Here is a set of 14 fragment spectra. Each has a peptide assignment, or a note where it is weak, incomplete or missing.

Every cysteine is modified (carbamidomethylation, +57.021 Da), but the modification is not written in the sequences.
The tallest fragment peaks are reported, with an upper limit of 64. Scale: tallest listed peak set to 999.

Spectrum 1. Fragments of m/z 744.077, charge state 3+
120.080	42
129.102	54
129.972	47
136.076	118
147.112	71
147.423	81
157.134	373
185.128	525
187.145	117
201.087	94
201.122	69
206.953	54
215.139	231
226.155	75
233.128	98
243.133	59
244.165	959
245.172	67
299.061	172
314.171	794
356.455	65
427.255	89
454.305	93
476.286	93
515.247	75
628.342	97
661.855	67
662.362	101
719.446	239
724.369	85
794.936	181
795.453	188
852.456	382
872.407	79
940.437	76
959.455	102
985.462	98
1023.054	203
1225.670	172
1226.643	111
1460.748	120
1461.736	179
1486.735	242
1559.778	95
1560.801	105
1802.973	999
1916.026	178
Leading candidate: LAEIVDAEGEIRDVPPAPIPK isolated at M+1
Confidence in the match: 0.90
Competing matches: none
PTMs: none | Neutral mass: 2229.209 Da (M+1 peak)
Assigned peaks: y1 = 147.112, y2 = 244.165, y4 = 454.305, y7 = 719.446, y15²⁺ = 794.936, y16²⁺ = 852.456, y17 = 1802.973, y18 = 1916.026, y19²⁺ = 1023.054, b2 = 185.128, b3 = 314.171, b4 = 427.255, y1-H2O = 129.102, y2-H2O = 226.155, a2 = 157.134, internal AE = 201.087, internal EI-CO = 215.139, internal EI = 243.133, internal PPAPI = 476.286

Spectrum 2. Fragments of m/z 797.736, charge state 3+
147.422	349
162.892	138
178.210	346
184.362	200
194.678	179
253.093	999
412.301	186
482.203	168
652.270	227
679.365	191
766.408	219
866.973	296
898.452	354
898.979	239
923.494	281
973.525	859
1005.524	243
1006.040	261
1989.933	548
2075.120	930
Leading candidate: DHQTLTVQEM[Oxidation]PERAPAGQLPR isolated at M+1
Confidence in the match: 0.55
Competing matches: anything else (0.45)
Neutral mass: 2390.186 Da (M+1 peak)
Assigned peaks: y16²⁺ = 898.452, y18²⁺ = 1005.524, b2 = 253.093, b4 = 482.203, y18-CH4SO²⁺ = 973.525

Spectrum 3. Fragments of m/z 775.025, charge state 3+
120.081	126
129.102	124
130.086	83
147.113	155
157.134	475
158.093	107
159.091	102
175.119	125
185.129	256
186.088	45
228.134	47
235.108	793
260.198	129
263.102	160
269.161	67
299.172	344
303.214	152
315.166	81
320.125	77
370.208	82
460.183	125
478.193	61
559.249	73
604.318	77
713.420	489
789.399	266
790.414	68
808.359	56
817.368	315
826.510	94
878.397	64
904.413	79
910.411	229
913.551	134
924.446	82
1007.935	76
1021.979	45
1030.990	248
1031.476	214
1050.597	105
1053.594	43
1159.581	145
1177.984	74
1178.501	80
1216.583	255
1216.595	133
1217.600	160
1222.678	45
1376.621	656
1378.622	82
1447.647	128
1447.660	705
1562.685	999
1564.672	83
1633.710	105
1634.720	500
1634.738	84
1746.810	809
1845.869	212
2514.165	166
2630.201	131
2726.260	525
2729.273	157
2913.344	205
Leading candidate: DFGGTVLAN[Deamidated]ACGPCIGQWDRK
Confidence in the match: 0.98
Competing matches: none
PTMs: deamidation on N9 | Neutral mass: 2322.053 Da
Assigned peaks: y1 = 147.113, y2 = 303.214, y4 = 604.318, y6 = 789.399, y9 = 1159.581, y10 = 1216.595, y11 = 1376.621, y12 = 1447.660, y13 = 1562.685, y14 = 1633.710, y14²⁺ = 817.368, y15 = 1746.810, y16 = 1845.869, y19²⁺ = 1030.990, b2 = 263.102, b3 = 320.125, b5 = 478.193, y1-H2O = 129.102, y1-NH3 = 130.086, y14-H2O²⁺ = 808.359, y19-H2O²⁺ = 1021.979, b5-H2O = 460.183, b6-H2O = 559.249, a2 = 235.108, internal LA-CO = 157.134, internal GQ-CO = 158.093, internal LA = 185.129, internal GQ = 186.088, internal IGQ = 299.172, internal GGTV = 315.166, imm(F) = 120.081, imm(W) = 159.091, y10 M+1 = 1217.600

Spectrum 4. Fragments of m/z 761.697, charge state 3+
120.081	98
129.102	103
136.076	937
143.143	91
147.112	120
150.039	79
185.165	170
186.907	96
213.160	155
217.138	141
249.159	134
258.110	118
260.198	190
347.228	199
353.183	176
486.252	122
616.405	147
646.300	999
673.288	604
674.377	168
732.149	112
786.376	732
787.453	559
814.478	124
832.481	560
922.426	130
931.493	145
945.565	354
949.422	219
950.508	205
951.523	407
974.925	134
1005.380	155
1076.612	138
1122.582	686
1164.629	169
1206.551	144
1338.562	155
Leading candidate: IVNDDGM[Oxidation]EDLDVYIEDGIIK isolated at M+1
Confidence in the match: 0.90
Competing matches: none
PTMs: oxidation on M7 | Neutral mass: 2282.069 Da (M+1 peak)
Assigned peaks: y1 = 147.112, y2 = 260.198, y6 = 674.377, y7 = 787.453, y8 = 950.508, y10 = 1164.629, b2 = 213.160, b9 = 1005.380, y1-H2O = 129.102, a2 = 185.165, imm(Y) = 136.076

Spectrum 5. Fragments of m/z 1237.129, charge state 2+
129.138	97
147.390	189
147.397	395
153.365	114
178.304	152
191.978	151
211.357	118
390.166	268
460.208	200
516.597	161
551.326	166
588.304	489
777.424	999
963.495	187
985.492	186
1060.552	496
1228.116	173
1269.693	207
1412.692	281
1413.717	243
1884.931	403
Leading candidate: KTDDKPSGGVAELNPWPEYIQK isolated at M+1
Confidence in the match: 0.90
Competing matches: none
PTMs: none | Neutral mass: 2472.243 Da (M+1 peak)
Assigned peaks: y4 = 551.326, y6 = 777.424, y7 = 963.495, y8 = 1060.552, y17 = 1884.931, b4 = 460.208, b5 = 588.304, b10 = 985.492, b14 = 1412.692, y10-H2O = 1269.693, precursor-NH3²⁺ = 1228.116, internal PEY = 390.166

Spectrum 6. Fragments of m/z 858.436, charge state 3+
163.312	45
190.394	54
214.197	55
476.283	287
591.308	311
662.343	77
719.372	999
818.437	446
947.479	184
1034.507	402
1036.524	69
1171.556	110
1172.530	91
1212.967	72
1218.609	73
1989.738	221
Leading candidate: AATEGIAIEDEALAALSEVGAN[Deamidated]STLR
Confidence in the match: 0.90
Competing matches: none
PTMs: deamidation on N22 | Neutral mass: 2572.286 Da
Assigned peaks: y4 = 476.283, y5 = 591.308, y6 = 662.343, y7 = 719.372, y8 = 818.437, y9 = 947.479, y10 = 1034.507, y12 = 1218.609, b12 = 1171.556

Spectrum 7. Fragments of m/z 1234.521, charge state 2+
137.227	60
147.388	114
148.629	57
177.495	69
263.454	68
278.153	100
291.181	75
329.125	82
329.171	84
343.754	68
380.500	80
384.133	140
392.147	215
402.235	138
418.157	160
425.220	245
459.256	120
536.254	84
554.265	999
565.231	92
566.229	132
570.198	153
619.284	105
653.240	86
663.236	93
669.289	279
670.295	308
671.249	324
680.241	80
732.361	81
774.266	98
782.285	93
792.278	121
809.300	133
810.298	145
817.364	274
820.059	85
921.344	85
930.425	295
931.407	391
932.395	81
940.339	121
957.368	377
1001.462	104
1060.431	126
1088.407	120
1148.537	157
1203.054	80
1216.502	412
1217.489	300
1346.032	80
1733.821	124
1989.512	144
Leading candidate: DMHGETPYEIM[Oxidation]FGPDICGPGTK
Confidence in the match: 0.90
Competing matches: none
PTMs: oxidation on M11 | Neutral mass: 2467.027 Da
Assigned peaks: y4 = 402.235, y5 = 459.256, y6 = 619.284, y7 = 732.361, y10 = 1001.462, y11 = 1148.537, b3 = 384.133, b5 = 570.198, b6 = 671.249, y16-CH4SO = 1733.821, b6-H2O = 653.240

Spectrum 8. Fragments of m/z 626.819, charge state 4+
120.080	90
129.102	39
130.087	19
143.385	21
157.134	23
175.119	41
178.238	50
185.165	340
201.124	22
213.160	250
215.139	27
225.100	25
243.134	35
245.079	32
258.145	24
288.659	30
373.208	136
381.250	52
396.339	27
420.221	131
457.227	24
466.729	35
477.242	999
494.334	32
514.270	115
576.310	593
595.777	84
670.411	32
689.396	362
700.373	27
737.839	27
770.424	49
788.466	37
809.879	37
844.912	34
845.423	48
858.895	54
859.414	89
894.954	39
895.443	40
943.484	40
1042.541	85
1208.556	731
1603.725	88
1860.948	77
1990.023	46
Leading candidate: VLEDADMN[Deamidated]KKDVDEIVLVGGSTR
Confidence in the match: 0.75
Competing matches: anything else (0.25)
Neutral mass: 2503.247 Da
Assigned peaks: y1 = 175.119, y4 = 420.221, y5 = 477.242, y6 = 576.310, y6²⁺ = 288.659, y7 = 689.396, y8 = 788.466, b2 = 213.160, b4 = 457.227, b13²⁺ = 737.839, b14 = 1603.725, b15²⁺ = 858.895, a2 = 185.165, internal LE-CO = 215.139, internal LE = 243.134, internal ED = 245.079

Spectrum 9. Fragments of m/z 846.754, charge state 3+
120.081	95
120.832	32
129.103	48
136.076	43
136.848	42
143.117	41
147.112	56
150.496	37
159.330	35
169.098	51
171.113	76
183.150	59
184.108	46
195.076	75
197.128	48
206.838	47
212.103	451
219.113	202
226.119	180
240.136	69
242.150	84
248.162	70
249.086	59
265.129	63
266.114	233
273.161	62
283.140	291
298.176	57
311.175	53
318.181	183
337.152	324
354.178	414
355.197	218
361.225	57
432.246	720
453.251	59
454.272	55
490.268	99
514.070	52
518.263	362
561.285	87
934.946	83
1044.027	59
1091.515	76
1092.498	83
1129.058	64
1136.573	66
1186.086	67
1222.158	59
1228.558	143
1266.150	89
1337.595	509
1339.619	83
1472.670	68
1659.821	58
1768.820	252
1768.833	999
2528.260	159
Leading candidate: NPAAVAFVPISGWHGDNMLEPSTK
Confidence in the match: 0.90
Competing matches: none
PTMs: none | Neutral mass: 2537.240 Da
Assigned peaks: y1 = 147.112, y2 = 248.162, y4 = 432.246, y5 = 561.285, y10 = 1091.515, y11 = 1228.558, y16 = 1768.833, b2 = 212.103, b3 = 283.140, b4 = 354.178, b5 = 453.251, y1-H2O = 129.103, b2-NH3 = 195.076, b3-H2O = 265.129, b3-NH3 = 266.114, b4-NH3 = 337.152, a2 = 184.108, internal AV-CO = 143.117, internal PA = 169.098, internal AV = 171.113, internal VP = 197.128, internal AF = 219.113, internal PAA = 240.136, internal AAV = 242.150, internal PIS = 298.176, internal VAF = 318.181, internal PISG = 355.197, imm(F) = 120.081

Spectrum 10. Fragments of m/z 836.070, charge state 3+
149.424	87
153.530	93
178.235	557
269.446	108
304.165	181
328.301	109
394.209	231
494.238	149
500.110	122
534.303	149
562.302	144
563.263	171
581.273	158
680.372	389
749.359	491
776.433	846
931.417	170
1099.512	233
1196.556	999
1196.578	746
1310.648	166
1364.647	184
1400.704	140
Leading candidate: [Carbamyl]-EHLASPAPPAQPAPPAPASAADDER
Confidence in the match: 0.35
Competing matches: anything else (0.65)
Neutral mass: 2505.188 Da
Assigned peaks: y2 = 304.165, y9 = 931.417, y11 = 1099.512, y12 = 1196.556, y14 = 1364.647, b4 = 494.238, b5 = 581.273, b7 = 749.359, b13 = 1310.648, b5-H2O = 563.263, internal PPAQ = 394.209, internal PAPPAQ = 562.302

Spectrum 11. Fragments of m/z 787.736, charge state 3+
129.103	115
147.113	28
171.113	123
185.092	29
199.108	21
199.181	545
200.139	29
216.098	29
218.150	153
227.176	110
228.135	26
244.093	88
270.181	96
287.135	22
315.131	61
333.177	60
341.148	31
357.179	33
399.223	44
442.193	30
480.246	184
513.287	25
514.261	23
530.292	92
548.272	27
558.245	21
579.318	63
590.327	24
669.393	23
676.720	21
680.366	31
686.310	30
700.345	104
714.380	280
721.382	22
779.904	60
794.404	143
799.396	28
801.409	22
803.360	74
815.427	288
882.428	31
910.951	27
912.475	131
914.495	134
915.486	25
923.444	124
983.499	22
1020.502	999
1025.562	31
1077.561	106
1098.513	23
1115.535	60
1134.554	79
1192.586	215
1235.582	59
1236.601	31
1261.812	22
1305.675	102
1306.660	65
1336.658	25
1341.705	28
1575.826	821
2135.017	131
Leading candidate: LIGDAAKN[Deamidated]QLTTNPENTVFDAK
Confidence in the match: 0.90
Competing matches: LIGDAAKNQ[Deamidated]LTTNPENTVFDAK (0.10)
PTMs: deamidation on N8 | Neutral mass: 2360.186 Da
Assigned peaks (best match): y1 = 147.113, y2 = 218.150, y3 = 333.177, y4 = 480.246, y5 = 579.318, y6 = 680.366, y7 = 794.404, y8 = 923.444, y9 = 1020.502, y10 = 1134.554, y11 = 1235.582, y12 = 1336.658, y16²⁺ = 910.951, y20 = 2135.017, b2 = 227.176, b4 = 399.223, b7 = 669.393, b9 = 912.475, b10 = 1025.562, b10²⁺ = 513.287, b13 = 1341.705, y1-H2O = 129.103, y2-H2O = 200.139, y21-H2O²⁺ = 1115.535, a2 = 199.181, internal IG = 171.113, internal TN = 216.098, internal N[Deamidated]Q = 244.093, internal GDAA = 315.131, internal NPE = 341.148, internal N[Deamidated]QL = 357.179, internal TNPE = 442.193

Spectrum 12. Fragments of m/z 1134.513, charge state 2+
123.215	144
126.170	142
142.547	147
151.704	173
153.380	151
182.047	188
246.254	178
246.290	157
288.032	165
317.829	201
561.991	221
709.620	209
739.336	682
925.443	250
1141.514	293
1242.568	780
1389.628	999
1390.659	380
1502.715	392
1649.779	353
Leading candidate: MEDGSVFLFTSESVGEGHPDK
Confidence in the match: 0.90
Competing matches: none
PTMs: none | Neutral mass: 2267.011 Da
Assigned peaks: y7 = 739.336, y9 = 925.443, y11 = 1141.514, y12 = 1242.568, y13 = 1389.628, y14 = 1502.715, y15 = 1649.779

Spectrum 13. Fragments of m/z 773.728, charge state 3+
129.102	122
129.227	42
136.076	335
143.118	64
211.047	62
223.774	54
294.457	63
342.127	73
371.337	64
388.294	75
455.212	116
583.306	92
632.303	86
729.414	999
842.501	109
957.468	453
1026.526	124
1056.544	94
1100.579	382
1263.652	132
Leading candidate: LGPGGLDPVEVYEELPDELKK with a sodium ion in place of a proton (+21.982 Da) (unlocalised)
Confidence in the match: 0.40
Competing matches: anything else (0.60)
Neutral mass: 2318.162 Da
Assigned peaks: y3 = 388.294, y6 = 729.414, y7 = 842.501, y9 = 1100.579, y10 = 1263.652, y18²⁺ = 1026.526, b7 = 632.303, b10 = 957.468, b11 = 1056.544, y1-H2O = 129.102, a2 = 143.118, internal ELPD = 455.212, internal PDELK = 583.306, imm(Y) = 136.076

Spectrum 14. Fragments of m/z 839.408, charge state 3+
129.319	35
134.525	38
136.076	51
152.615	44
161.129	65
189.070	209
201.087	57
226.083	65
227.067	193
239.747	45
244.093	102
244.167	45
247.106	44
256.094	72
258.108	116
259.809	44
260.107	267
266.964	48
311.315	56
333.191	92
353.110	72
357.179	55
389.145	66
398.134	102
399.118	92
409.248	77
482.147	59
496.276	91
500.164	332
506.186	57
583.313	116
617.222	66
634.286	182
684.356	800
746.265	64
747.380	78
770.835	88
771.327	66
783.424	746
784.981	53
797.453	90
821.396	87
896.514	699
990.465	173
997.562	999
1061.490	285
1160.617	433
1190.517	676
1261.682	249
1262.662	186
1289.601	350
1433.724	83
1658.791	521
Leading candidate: IFYEKRMGAEVEADQLGDEWK isolated at M+2
Confidence in the match: 0.90
Competing matches: none
PTMs: none | Neutral mass: 2515.202 Da (M+2 peak)
Assigned peaks: y2 = 333.191, y5 = 634.286, y6 = 747.380, y8 = 990.465, y9 = 1061.490, y10 = 1190.517, y11 = 1289.601, imm(Y) = 136.076

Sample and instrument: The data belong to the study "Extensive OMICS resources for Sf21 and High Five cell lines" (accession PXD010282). The study's record names Spodoptera frugiperda and Trichoplusia ni. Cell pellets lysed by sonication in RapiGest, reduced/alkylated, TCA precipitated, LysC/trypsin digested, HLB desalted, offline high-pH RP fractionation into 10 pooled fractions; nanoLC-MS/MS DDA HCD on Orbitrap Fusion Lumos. The enzyme used for digestion was trypsin. The software merged each recognised isotope cluster into one peak at charge 1.